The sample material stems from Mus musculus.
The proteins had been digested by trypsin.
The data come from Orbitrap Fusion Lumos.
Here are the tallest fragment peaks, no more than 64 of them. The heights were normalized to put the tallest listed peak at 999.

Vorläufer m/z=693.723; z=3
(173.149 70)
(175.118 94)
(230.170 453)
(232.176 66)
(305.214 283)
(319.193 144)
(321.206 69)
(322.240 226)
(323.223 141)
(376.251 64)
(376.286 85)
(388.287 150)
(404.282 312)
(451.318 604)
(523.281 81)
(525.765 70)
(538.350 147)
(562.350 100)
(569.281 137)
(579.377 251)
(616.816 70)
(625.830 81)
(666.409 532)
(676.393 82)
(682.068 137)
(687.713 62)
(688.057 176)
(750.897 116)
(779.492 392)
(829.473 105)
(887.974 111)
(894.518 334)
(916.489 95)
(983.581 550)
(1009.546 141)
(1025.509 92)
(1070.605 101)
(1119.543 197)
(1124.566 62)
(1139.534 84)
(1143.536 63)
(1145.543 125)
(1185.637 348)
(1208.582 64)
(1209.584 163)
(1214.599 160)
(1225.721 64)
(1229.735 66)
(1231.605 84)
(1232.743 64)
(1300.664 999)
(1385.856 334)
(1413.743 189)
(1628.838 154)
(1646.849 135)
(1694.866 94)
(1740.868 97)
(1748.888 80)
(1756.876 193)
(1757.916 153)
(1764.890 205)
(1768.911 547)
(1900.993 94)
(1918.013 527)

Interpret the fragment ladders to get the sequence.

Charge 3+ and m/z 693.723 put the neutral mass of the precursor at 2078.147 Da.

Beginning at water plus a proton (19.018), read the y ions from the C-terminus:
y1 451.318: +432.300 = K(+304.21)
y2 579.377: +128.059 = Q
y3 666.409: +87.032 = S
y4 779.492: +113.083 = L/I
y5 894.518: +115.026 = D
y6 1009.546: +115.028 = D
y7 1124.566: +115.020 = D
What is left from the last y ion to MH+: 954.59 = residues not identified by this step

b ladder, starting at 1.007 for a proton, read from the N-terminus:
b? 523.281: +522.274 = tentatively A + M(+15.99), or M + S, after taking off the terminal +304.21, order unknown
b? 1070.605: +547.324 = tentatively D + K(+304.21), order unknown
b? 1185.637: +115.032 = D
b? 1300.664: +115.027 = D
b? 1413.743: +113.079 = L/I
b? 1628.838: +215.095 = tentatively N + T, or Q + S, order unknown
From the last b ion to the whole peptide (MH+, less water): 432.31 = K(+304.21)

Joining the ladders at b 523.281 and y 1124.566: 432.31 = K(+304.21)

Sequence with mass gaps: {522.274}K[TMTpro]DDDLSQK[TMTpro]. Leu and Ile weigh the same, so both are written L.

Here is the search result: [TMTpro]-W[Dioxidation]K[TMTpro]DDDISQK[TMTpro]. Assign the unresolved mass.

522.274 = [TMTpro]-W[Dioxidation] (calculated 522.276)
Peptide mass: 2078.147 Da (calculated).

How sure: 0.90
Fragment annotation:
cleaved tag 305.214
y1 451.318
b1 523.281
y2-NH3 562.350
y2 579.377
y3 666.409
parent-H2O+++ 687.713
b7++ 750.897
y4 779.492
y5 894.518
y6 1009.546
b3 1070.605
y7 1124.566
b4 1185.637
b5 1300.664
b6 1413.743
b8 1628.838